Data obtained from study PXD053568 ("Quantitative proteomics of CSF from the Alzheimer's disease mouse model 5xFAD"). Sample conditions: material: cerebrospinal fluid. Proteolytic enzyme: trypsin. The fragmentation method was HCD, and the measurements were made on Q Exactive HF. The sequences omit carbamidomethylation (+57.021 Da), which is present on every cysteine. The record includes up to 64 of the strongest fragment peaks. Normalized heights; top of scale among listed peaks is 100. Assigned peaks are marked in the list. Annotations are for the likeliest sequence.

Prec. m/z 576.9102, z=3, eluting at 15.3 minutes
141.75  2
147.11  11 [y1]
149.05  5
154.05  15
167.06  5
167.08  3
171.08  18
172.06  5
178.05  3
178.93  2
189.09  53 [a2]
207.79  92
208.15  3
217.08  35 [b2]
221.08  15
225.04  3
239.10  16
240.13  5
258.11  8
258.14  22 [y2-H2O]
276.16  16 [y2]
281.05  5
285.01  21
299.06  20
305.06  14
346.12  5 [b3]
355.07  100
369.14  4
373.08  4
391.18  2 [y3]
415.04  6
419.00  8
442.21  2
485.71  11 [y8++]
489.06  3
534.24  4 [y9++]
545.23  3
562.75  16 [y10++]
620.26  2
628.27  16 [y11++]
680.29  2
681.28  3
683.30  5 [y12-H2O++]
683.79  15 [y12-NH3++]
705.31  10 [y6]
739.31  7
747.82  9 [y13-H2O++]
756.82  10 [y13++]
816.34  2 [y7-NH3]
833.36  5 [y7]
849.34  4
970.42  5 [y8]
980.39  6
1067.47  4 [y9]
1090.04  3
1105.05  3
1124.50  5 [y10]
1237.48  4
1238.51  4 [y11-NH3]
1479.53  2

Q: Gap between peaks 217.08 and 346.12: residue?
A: Difference 129.04, in line with glutamate (E) (residue mass 129.04).

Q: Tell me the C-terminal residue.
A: Lysine (K).

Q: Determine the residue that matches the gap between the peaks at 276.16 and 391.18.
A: A gap of 115.02 fits aspartate (D), residue mass 115.03.

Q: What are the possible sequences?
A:
  SEEQMGPHQEANDEK | confident, 99%

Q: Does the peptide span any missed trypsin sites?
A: None.

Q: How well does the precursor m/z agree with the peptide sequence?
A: The error is +1.8 ppm, given a calculated m/z of 576.9092.